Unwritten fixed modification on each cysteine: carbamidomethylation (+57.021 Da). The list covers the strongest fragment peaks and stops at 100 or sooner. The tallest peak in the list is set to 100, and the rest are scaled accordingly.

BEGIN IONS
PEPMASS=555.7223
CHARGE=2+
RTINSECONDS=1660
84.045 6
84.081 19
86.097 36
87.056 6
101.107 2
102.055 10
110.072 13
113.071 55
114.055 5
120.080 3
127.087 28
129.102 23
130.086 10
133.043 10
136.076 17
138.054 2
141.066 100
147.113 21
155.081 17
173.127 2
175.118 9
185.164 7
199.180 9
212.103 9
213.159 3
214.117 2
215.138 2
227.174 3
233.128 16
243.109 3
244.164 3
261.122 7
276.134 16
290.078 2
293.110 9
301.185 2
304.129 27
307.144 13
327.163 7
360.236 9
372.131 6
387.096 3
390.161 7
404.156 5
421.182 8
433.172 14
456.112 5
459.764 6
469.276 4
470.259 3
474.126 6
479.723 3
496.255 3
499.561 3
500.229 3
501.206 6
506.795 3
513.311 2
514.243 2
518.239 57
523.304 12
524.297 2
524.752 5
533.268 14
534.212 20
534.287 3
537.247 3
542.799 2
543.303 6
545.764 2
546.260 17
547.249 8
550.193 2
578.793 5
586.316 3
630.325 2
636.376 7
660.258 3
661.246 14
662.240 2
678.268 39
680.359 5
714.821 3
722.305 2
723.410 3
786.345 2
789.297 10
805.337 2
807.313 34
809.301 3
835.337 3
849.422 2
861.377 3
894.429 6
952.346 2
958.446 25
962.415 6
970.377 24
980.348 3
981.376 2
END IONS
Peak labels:
  147.113 y1 +K
  307.144 y2 +C
  421.182 y3 +N
  518.239 y4 +P
  678.268 y5 +C
  807.313 y6 +E
  404.156 y6^2+
  970.377 y7 +Y
  141.066 b1 +(+43.01)-P
  304.129 b2 +Y
  433.172 b3 +E
  129.102 y1-18
  130.086 y1-17
  500.229 y4-18
  661.246 y5-17
  789.297 y6-18
  113.071 a1
  276.134 a2
  212.103 internal PN
  290.078 internal EC
  372.131 internal CPN
  550.193 internal YECP
  84.045 immonium E-18
  84.081 immonium K-17
  87.056 immonium N
  101.107 immonium K
  102.055 immonium E
  133.043 immonium C(cam)
  136.076 immonium Y
Hits:
1) (+43.01)-PYECPNCK - 0.99
PTMs: carbamylation on the N-terminus; Bonds covered: 7 of 7; Observed mass: 1109.430 Da; Residues whose order the peaks leave open: none

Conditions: Sample species: Homo sapiens. Experimental condition: strain: U2OS; treatment: hydroxyurea; time: 2 h; extract: His10-SUMO-2 conjugate purification (denaturing). The proteins underwent trypsin digestion. Fragmentation = HCD.